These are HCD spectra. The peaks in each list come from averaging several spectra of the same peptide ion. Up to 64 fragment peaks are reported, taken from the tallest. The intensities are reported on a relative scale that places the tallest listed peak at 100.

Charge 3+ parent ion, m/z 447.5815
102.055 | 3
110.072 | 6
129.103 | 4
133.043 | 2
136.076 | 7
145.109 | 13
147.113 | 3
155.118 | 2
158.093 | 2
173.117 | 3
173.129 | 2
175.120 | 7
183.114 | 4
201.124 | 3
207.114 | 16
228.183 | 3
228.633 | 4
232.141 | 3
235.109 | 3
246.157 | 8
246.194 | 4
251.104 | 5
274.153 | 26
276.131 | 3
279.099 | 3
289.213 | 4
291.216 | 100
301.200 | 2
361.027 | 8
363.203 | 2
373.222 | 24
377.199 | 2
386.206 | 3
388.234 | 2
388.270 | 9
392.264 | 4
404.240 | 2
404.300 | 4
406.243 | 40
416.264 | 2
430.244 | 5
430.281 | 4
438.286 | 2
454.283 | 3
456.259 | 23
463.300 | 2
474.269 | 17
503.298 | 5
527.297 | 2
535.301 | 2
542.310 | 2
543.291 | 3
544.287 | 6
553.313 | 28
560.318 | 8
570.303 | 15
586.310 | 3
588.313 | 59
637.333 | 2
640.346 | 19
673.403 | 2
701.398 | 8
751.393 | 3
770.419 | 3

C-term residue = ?
Lysine, symbol K.

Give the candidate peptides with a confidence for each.
(itraq4)-EVTNLSFDK(itraq4) (firm)

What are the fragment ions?
102.055 imm. E, 145.109 cleaved tag, 173.129 internal VT-CO, 183.114 internal VT-H2O, 201.124 internal VT, 207.114 internal SF-CO, 235.109 internal SF, 246.157 a1, 274.153 b1, 291.216 y1, 373.222 b2, 388.234 y2-H2O, 406.243 y2, 456.259 b3-H2O, 474.269 b3, 535.301 y3-H2O, 553.313 y3, 560.318 a4, 570.303 b4-H2O, 588.313 b4, 640.346 y4, 673.403 a5, 701.398 b5, 770.419 b6-H2O

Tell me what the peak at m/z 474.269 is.
You are looking at b3 at m/z 474.269, which corresponds to the first 3 residues (EVT), charge 1+.

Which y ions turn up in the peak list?
y1, y2, y3 and y4.